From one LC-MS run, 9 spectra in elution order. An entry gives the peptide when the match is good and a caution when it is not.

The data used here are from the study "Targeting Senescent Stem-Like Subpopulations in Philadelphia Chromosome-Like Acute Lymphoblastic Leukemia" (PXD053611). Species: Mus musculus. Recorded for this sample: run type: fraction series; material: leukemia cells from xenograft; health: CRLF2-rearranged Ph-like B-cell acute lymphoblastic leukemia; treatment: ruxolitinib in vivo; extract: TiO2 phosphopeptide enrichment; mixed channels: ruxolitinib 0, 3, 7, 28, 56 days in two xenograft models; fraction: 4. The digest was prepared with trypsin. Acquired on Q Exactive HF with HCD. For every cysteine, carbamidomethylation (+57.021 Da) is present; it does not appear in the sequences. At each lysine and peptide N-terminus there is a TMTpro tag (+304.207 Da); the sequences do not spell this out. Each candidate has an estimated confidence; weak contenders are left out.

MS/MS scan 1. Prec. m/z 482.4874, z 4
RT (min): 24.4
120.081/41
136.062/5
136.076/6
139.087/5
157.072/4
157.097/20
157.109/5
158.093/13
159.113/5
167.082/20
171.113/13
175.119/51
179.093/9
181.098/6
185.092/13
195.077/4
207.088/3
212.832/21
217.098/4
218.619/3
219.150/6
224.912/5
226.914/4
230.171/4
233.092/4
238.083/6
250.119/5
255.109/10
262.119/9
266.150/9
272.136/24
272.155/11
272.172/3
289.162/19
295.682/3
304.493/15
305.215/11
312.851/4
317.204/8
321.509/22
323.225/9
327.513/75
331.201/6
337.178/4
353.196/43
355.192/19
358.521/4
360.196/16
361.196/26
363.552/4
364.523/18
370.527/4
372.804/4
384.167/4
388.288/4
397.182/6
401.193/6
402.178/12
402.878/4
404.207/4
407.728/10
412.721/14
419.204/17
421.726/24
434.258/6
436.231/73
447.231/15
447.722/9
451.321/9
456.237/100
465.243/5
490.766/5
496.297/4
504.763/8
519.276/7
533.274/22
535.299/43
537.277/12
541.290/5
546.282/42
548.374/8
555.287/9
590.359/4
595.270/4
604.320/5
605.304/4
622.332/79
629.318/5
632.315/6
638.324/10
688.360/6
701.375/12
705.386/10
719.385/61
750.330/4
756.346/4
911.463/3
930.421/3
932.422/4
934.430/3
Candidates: {"ERDHS(ph)PTPSVFNR with an M+1 precursor": "probable", "ERDHSPT(ph)PSVFNR with an M+1 precursor": "outside chance"}
Same sequence; the site is what is uncertain.
Cleavages seen: 10 of 12
Protein: Isoform 4 of Pre-mRNA 3'-end-processing factor FIP1 (Fip1l1, Q9D824-4)
Fragment matches (best match):
- immonium F, 120.081
- PS-CO internal, 157.097
- y1-H2O, 157.109
- y1-NH3, 158.093
- PS-H2O internal, 167.082
- y1, 175.119
- PS internal, 185.092
- y3++, 218.619
- FN internal, 262.119
- y2-NH3, 272.136
- y2, 289.162
- b2++, 295.682
- whole tag, 305.215
- b3++, 353.196
- y6++, 360.196
- b4-H2O++, 412.721
- y3-NH3, 419.204
- b4++, 421.726
- b1, 434.258
- y3, 436.231
- b5-H3PO4++, 456.237
- b6-H3PO4++, 504.763
- y4, 535.299
- b7-H3PO4++, 555.287
- b2, 590.359
- b7-H2O++, 595.270
- y5-H2O, 604.320
- y5-NH3, 605.304
- y5, 622.332
- b3-NH3, 688.360
- y6-H2O, 701.375
- b3, 705.386
- y6, 719.385
- b5-H3PO4, 911.463

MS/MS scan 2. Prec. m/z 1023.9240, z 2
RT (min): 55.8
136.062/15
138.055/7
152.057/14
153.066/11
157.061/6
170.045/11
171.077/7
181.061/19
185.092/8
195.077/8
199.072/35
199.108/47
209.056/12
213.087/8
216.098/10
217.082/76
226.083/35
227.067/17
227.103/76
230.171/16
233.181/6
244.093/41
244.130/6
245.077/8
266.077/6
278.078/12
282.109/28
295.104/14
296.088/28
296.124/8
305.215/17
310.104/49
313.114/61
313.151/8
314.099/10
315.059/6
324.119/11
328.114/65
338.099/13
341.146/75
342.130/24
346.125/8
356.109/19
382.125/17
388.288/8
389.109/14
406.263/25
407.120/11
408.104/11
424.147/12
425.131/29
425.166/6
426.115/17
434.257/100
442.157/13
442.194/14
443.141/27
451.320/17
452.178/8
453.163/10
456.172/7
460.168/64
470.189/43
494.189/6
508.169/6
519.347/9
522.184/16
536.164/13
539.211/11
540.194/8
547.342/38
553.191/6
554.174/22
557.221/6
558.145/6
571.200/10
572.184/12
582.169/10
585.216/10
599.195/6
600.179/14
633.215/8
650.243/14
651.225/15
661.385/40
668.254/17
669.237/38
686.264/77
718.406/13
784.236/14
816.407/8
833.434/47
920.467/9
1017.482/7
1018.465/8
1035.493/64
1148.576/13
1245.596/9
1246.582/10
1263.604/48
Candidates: {"ELNGDSDLDPENES(ph)E": "secure"}
Cleavages seen: 11 of 14
Protein: WD repeat-containing protein 43 (Wdr43, Q6ZQL4)
Fragment matches:
- y2-H3PO4, 217.082
- whole tag, 305.215
- y2, 315.059
- DPE-H2O internal, 324.119
- PEN internal, 341.146
- DPE internal, 342.130
- y3-H3PO4, 346.125
- a1, 406.263
- b1, 434.257
- DPEN internal, 456.172
- y4-H3PO4, 460.168
- PENE internal, 470.189
- a2, 519.347
- b2, 547.342
- y4, 558.145
- b3, 661.385
- y6-H3PO4, 686.264
- b4, 718.406
- y6, 784.236
- b5-NH3, 816.407
- b5, 833.434
- b6, 920.467
- b7-H2O, 1017.482
- b7-NH3, 1018.465
- b7, 1035.493
- b8, 1148.576
- b9-H2O, 1245.596
- b9-NH3, 1246.582
- b9, 1263.604

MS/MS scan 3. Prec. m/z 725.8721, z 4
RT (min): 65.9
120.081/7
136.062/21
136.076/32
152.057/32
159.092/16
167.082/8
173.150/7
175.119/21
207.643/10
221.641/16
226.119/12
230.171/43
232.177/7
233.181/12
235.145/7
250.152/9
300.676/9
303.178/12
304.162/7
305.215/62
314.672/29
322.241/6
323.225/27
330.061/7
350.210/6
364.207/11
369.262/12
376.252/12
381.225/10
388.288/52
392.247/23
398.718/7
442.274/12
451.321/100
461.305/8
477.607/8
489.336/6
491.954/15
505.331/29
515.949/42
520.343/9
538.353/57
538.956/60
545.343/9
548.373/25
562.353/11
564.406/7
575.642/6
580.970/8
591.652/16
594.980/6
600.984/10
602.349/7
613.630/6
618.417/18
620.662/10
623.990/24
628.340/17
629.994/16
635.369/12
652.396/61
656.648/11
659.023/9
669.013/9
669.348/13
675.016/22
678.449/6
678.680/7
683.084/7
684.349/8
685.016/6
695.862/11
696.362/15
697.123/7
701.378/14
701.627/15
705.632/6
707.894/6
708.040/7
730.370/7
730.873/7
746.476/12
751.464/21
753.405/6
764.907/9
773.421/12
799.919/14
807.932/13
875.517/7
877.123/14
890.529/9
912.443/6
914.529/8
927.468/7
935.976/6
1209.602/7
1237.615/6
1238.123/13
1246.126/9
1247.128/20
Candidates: {"SILQEENRRDS(ph)WSYVNSK with an M+1 precursor": "probable", "SILQEENRRDSWS(ph)YVNSK with an M+1 precursor": "outside chance"}
Same sequence; the site is what is uncertain.
Cleavages seen: 12 of 17
Protein: Integrin alpha-4 (Itga4, Q00651)
Fragment matches (best match):
- immonium Y, 136.076
- immonium W, 159.092
- whole tag, 305.215
- b1, 392.247
- y1, 451.321
- b9+++, 477.607
- b2, 505.331
- b10+++, 515.949
- y2-H2O, 520.343
- y2, 538.353
- b3, 618.417
- y3-NH3, 635.369
- y3, 652.396
- b4, 746.476
- y4, 751.464
- b10-NH3++, 764.907
- b10++, 773.421
- b11-H3PO4++, 807.932
- b5, 875.517
- y5, 914.529

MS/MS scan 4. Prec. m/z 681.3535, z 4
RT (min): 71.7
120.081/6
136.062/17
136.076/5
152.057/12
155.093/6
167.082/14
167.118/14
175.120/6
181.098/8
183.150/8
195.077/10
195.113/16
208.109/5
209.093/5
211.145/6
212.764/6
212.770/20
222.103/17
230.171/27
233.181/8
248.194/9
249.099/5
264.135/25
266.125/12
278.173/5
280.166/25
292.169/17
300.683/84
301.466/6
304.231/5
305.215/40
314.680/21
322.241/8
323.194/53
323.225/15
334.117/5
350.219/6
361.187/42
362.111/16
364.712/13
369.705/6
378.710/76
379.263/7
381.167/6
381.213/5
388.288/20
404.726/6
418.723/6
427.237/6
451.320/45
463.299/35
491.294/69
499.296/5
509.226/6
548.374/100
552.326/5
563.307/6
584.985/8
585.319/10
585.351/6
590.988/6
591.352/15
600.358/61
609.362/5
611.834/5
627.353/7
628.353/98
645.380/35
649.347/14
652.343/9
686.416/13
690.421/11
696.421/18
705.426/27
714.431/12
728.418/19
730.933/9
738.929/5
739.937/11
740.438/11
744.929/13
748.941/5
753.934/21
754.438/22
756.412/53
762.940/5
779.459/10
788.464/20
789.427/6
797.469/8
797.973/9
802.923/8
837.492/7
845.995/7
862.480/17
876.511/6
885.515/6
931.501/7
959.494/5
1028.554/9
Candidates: {"WHQPPPS(ph)PLPLRESS(ph)PK with an M+1 precursor": "favoured", "WHQPPPS(ph)PLPLRES(ph)SPK with an M+1 precursor": "outside chance"}
Same sequence; the site is what is uncertain.
Protein: Male-specific lethal 1 homolog (Msl1, Q6PDM1)
Fragment matches (best match):
- whole tag, 305.215
- b2++, 314.680
- PPS(ph) internal, 362.111
- b3-H2O++, 369.705
- b3++, 378.710
- b4-NH3++, 418.723
- b4++, 427.237
- y1, 451.320
- a1, 463.299
- b1, 491.294
- y2, 548.374
- a2, 600.358
- b2, 628.353
- y8++, 649.347
- y10-H3PO4++, 705.426
- a3, 728.418
- b3, 756.412

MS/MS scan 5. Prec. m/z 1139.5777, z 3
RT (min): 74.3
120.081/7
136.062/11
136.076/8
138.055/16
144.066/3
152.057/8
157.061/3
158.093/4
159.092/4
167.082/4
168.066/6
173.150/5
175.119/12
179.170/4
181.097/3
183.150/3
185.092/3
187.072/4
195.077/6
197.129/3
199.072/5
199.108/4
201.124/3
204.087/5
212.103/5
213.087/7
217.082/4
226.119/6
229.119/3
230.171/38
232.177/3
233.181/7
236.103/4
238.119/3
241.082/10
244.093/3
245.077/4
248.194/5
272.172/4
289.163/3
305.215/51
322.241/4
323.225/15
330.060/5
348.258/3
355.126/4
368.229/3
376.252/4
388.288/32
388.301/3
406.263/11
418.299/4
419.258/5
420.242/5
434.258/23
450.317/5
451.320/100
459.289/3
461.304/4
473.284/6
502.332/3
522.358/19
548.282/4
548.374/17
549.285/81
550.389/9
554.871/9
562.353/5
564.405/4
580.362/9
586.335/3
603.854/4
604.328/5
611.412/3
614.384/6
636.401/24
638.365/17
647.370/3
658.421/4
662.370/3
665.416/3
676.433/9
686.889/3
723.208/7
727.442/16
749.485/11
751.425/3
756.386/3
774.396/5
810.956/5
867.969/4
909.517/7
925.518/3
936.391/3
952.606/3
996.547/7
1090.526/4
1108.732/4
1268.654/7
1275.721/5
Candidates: {"EDPQKS(ph)PAGFSLSDSNASCINAK with an M+1 precursor": "probable"}
Cleavages seen: 11 of 22
Protein: Nucleolar protein 8 (Nol8, Q3UHX0)
Fragment matches:
- immonium F, 120.081
- PAG internal, 226.119
- whole tag, 305.215
- a1, 406.263
- b1, 434.258
- y1, 451.320
- y2, 522.358
- b2, 549.285
- b5++, 603.854
- y3, 636.401
- b6-H3PO4++, 638.365
- PQK internal, 658.421
- b7-H3PO4++, 686.889
- y4, 749.485
- b4-H2O, 756.386
- b4, 774.396
- b11-H3PO4++, 867.969
- y5, 909.517
- y6, 996.547
- y9, 1268.654
- b6-H3PO4, 1275.721

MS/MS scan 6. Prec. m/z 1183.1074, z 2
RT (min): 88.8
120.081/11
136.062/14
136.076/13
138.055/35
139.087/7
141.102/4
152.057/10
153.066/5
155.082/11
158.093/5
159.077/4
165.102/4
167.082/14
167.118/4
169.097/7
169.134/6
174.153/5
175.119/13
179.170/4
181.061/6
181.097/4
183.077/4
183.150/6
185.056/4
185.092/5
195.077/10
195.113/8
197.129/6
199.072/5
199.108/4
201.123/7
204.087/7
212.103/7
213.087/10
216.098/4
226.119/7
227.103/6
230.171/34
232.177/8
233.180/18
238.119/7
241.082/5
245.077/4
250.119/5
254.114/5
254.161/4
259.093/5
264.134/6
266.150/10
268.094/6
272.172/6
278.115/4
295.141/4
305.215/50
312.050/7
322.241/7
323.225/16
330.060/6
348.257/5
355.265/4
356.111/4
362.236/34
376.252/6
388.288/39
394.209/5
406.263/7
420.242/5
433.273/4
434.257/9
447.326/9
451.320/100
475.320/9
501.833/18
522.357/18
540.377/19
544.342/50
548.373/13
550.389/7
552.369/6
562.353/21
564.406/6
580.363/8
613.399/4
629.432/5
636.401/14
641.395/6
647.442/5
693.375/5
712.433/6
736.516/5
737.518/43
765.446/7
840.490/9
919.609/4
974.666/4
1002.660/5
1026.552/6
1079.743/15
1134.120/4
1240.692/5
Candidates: {"GLS(ph)PAQADSQFLENAK with an M+1 precursor": "secure"}
Cleavages seen: 7 of 15
Protein: Band 4.1-like protein 2 (Epb41l2, O70318)
Fragment matches:
- immonium F, 120.081
- whole tag, 305.215
- b1, 362.236
- a2, 447.326
- y1, 451.320
- b2, 475.320
- y2, 522.357
- b3-H3PO4, 544.342
- y3, 636.401
- b4-H3PO4, 641.395
- b5-H3PO4, 712.433
- y4, 765.446
- b6-H3PO4, 840.490
- b8-H3PO4, 1026.552
- y8, 1240.692

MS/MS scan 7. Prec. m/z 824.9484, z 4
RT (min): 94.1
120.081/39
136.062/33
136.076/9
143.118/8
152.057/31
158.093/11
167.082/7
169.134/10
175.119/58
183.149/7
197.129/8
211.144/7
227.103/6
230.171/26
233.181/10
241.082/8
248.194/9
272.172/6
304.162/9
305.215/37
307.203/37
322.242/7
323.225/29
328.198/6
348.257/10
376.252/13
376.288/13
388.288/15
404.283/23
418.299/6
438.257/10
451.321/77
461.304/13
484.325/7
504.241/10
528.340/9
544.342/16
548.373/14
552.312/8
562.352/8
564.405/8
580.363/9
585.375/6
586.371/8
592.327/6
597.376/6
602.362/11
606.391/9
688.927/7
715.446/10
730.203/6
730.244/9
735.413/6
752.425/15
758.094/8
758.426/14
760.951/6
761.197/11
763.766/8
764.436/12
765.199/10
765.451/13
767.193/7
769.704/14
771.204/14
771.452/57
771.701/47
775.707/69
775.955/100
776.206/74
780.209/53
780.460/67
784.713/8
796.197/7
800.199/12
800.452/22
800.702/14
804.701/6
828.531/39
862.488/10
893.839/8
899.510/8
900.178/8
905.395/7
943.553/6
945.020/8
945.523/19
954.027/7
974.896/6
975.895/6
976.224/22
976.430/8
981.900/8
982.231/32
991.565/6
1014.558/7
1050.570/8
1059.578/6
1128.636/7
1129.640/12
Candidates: {"VGPLVAGRRPS(ph)ALS(ph)QGRGQDLLGTVGIR with an M+2 precursor": "probable"}
Cleavages seen: 9 of 27
Protein: Platelet glycoprotein Ib alpha chain (Gp1ba, O35930)
Fragment matches:
- y1-NH3, 158.093
- y1, 175.119
- whole tag, 305.215
- y3-NH3, 328.198
- a1, 376.288
- b1, 404.283
- b2, 461.304
- b9-NH3++, 597.376
- y6, 602.362
- b11-H3PO4++, 688.927
- y7, 715.446
- y14++, 735.413
- y8, 828.531
- y9, 943.553
- y11, 1128.636
- y11 iso1, 1129.640

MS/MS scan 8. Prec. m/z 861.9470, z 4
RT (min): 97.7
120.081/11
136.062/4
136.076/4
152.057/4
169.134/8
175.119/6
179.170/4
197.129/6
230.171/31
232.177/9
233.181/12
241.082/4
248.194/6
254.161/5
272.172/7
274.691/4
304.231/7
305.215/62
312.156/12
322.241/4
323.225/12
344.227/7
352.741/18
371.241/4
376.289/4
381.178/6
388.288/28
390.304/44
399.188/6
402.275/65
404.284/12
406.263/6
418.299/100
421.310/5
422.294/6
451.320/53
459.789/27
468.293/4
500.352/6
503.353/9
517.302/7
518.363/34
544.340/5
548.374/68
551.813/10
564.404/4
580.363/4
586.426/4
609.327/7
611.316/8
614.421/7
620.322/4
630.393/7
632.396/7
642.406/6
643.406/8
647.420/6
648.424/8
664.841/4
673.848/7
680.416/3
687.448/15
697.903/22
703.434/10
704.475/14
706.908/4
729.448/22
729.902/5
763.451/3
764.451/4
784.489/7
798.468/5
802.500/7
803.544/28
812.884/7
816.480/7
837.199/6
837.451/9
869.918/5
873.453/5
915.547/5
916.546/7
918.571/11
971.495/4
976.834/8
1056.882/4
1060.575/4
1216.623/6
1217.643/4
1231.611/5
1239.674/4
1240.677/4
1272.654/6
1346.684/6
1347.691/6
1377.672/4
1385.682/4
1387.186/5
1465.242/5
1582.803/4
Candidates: {"LPVDSVFNKFEDEDS(ph)DDVPRK with an M+1 precursor": "probable", "LPVDSVFN(deam)KFEDEDS(ph)DDVPRK": "outside chance"}
Either deamidation, or the instrument picked a heavier isotope.
Cleavages seen: 10 of 20
Protein: RNA-binding protein 25 (Rbm25, B2RY56)
Fragment matches (best match):
- immonium F, 120.081
- PV-CO internal, 169.134
- PV internal, 197.129
- PR internal, 254.161
- whole tag, 305.215
- PVD internal, 312.156
- y3-NH3++, 344.227
- y3++, 352.741
- a1, 390.304
- PVDS internal, 399.188
- y4++, 402.275
- b1, 418.299
- y1, 451.320
- y5++, 459.789
- y6++, 517.302
- y7-H3PO4++, 551.813
- a3, 586.426
- y8-H3PO4++, 609.327
- b3, 614.421
- y9-H3PO4++, 673.848
- y3-NH3, 687.448
- y3, 704.475
- b4, 729.448
- b5-H2O, 798.468
- y4, 803.544
- b5, 816.480
- precursor-H3PO4++++, 837.199
- precursor-H3PO4++++ iso1, 837.451
- b6, 915.547
- b6 iso1, 916.546
- y5, 918.571
- y8-H3PO4, 1217.643
- y9-H3PO4, 1346.684
- y9-H3PO4 iso1, 1347.691

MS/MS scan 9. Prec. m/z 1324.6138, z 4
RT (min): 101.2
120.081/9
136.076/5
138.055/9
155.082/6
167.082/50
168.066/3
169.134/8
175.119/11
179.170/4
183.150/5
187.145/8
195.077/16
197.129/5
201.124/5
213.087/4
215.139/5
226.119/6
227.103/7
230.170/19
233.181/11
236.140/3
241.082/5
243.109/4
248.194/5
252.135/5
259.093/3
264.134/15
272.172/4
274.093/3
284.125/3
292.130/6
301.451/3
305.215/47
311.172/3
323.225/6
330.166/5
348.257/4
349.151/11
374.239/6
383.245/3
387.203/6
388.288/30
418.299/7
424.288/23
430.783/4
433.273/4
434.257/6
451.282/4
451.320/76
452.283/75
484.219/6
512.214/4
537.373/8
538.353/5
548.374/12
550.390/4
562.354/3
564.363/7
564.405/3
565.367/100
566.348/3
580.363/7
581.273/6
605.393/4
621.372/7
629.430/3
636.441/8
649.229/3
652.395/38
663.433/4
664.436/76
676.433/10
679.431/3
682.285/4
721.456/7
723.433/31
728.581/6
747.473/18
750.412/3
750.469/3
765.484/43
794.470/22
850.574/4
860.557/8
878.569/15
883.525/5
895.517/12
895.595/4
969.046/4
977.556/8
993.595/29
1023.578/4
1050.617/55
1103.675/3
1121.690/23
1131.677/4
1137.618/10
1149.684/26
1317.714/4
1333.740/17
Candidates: {"FSHSACYYDANQSMYVFGGCTQSSCNAAFNDLWRLDLNSK with an M+2 precursor": "uncertain"}
Fragment matches:
- immonium F, 120.081
- immonium Y, 136.076
- whole tag, 305.215
- y4-H2O++, 374.239
- y4++, 383.245
- a1, 424.288
- y1, 451.320
- b1, 452.283
- y2, 538.353
- y7-H2O++, 566.348
- y3, 652.395
- y4-H2O, 747.473
- y4, 765.484
- y6, 993.595
- y7-H2O, 1131.677
- y7, 1149.684